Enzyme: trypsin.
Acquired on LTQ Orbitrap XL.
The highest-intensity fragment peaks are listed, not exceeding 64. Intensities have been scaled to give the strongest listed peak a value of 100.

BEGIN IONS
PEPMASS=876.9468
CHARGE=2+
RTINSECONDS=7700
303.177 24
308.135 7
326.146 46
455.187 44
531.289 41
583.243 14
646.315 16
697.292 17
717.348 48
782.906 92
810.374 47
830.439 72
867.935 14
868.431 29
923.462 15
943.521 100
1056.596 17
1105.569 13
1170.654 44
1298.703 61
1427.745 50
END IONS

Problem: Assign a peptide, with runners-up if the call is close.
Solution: TSHEQNIILADVEQR (secure, 99%)

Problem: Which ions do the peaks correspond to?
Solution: [(943.52, "y_8"), (782.91, "y_13²⁺"), (830.44, "y_7"), (1298.70, "y_11"), (1427.75, "y_12"), (717.35, "y_6"), (810.37, "b_7"), (326.15, "b_3"), (1170.65, "y_10"), (455.19, "b_4"), (531.29, "y_4"), (868.43, "p-NH3²⁺"), (303.18, "y_2"), (697.29, "b_6"), (1056.60, "y_9"), (646.32, "y_5"), (923.46, "b_8"), (583.24, "b_5"), (867.94, "p-H2O²⁺"), (308.14, "b_3-H2O")]

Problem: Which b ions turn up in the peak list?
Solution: b3, b4, b5, b6, b7 and b8.

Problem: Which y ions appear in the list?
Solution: y2, y4, y5, y6, y7, y8, y9, y10, y11, y12 and y13.